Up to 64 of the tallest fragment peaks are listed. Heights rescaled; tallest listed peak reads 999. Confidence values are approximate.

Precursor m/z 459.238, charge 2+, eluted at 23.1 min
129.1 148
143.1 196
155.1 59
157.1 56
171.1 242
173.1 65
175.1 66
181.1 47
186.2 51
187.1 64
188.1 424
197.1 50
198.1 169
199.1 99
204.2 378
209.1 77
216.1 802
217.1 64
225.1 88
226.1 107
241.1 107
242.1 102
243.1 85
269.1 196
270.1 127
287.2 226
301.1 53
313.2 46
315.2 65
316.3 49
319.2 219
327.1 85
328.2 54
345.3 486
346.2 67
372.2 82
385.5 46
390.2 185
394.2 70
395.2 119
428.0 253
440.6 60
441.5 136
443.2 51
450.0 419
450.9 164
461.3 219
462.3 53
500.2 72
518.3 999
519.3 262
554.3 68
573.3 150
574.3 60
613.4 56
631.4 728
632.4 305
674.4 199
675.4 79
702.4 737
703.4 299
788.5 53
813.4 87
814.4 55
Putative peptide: NTALGAAN[Deamidated]GK
Match confidence: almost certain
Chemical formula: C37H64N12O15
Matched intensity: 63%
What each peak is:
  129.1 y1-H2O
  186.2 y2-H2O
  187.1 y2-NH3
  188.1 a2
  198.1 b2-H2O
  204.2 y2
  216.1 b2
  269.1 b3-H2O
  287.2 b3
  301.1 y3-H2O
  319.2 y3
  372.2 a4 or y4-H2O
  390.2 y4
  450.0 prec-H2O^2
  461.3 y5
  462.3 y5+i
  518.3 y6
  519.3 y6+i
  613.4 y7-H2O
  631.4 y7
  632.4 y7+i
  702.4 y8
  703.4 y8+i

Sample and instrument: The proteins had been digested by trypsin. Instrument = Orbitrap Fusion; fragmentation = HCD. Fragment m/z values are accurate only to about 0.5.